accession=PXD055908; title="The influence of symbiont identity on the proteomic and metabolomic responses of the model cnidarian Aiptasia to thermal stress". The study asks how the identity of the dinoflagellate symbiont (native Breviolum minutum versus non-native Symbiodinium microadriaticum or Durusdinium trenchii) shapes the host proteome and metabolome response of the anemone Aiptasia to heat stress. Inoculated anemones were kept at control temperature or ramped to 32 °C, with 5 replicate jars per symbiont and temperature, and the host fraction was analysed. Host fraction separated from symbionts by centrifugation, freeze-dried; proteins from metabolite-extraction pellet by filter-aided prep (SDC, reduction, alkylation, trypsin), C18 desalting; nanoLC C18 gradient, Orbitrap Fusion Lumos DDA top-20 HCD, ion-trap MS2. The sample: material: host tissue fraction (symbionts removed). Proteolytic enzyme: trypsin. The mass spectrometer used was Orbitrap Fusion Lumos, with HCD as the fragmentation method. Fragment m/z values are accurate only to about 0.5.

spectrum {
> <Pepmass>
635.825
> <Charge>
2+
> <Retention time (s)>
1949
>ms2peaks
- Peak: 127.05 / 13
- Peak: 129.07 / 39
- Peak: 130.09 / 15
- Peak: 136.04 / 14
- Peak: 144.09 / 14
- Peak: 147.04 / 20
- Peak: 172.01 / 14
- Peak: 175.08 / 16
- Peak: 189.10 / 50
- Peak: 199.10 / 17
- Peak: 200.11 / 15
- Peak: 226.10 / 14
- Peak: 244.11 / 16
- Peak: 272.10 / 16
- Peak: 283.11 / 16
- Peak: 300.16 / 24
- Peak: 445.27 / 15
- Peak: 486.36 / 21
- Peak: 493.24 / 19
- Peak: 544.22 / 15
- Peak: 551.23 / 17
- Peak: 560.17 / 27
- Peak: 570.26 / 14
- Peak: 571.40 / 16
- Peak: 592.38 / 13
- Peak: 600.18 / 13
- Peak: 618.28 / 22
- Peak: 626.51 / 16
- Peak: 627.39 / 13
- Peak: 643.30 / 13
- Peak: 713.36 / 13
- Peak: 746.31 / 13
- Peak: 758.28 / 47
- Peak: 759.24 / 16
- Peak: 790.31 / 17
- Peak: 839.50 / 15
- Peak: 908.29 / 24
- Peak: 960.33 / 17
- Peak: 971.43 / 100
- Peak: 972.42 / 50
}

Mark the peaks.
129.07 = y1-H2O; 144.09 = a1; 147.04 = y1; 172.01 = b1; 272.10 = a2; 283.11 = b2-NH3; 300.16 = b2; 445.27 = y4; 486.36 = y10 2+; 560.17 = y5; 746.31 = y7; 971.43 = y10; 972.42 = y10 isotope

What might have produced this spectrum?
[+57.0215]-NQPGASVDLNAK
Posterior probability: 85%

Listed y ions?
y1, y4, y5, y7 and y10.

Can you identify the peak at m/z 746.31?
The peak at m/z 746.31 is assigned to y7, which represents the last 7 residues (SVDLNAK), charge 1+.

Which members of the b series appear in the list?
b1 and b2.

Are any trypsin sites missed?
Count: 0.